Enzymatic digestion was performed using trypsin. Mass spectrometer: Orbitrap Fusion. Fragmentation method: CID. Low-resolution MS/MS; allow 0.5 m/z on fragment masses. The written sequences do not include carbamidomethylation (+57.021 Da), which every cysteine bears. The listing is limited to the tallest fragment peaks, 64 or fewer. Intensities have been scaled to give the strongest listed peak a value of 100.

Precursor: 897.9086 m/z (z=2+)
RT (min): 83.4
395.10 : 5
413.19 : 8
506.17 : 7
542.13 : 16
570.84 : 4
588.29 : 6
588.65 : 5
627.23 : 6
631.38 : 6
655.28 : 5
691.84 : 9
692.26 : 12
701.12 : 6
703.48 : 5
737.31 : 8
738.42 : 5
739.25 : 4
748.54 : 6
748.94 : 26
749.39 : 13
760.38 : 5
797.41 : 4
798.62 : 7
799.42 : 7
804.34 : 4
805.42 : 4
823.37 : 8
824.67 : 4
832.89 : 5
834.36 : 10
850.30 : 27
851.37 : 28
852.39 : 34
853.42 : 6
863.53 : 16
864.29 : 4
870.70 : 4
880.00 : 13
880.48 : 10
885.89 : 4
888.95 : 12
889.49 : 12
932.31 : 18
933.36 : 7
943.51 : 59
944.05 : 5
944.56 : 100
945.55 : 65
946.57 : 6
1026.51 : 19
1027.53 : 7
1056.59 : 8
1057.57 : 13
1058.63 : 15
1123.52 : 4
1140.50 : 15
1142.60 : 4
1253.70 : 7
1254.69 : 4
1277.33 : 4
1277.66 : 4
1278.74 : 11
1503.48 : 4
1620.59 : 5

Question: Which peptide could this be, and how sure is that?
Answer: (-17.03)-QGEDELNYCDSLLKK (99%)

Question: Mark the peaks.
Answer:
mz,ion
588.29,y5
703.48,y6
863.53,y7
1026.51,y8
1140.50,y9
570.84,y9++
1253.70,y10
692.26,y11++
749.39,y12++
413.19,b4
542.13,b5
655.28,b6
932.31,b8
1123.52,y9-NH3
395.10,b4-H2O
1277.33,b11-NH3
1503.48,b13-NH3
627.23,a6
888.95,parent-H2O++
933.36,b8 iso1
1027.53,y8 iso1
1254.69,y10 iso1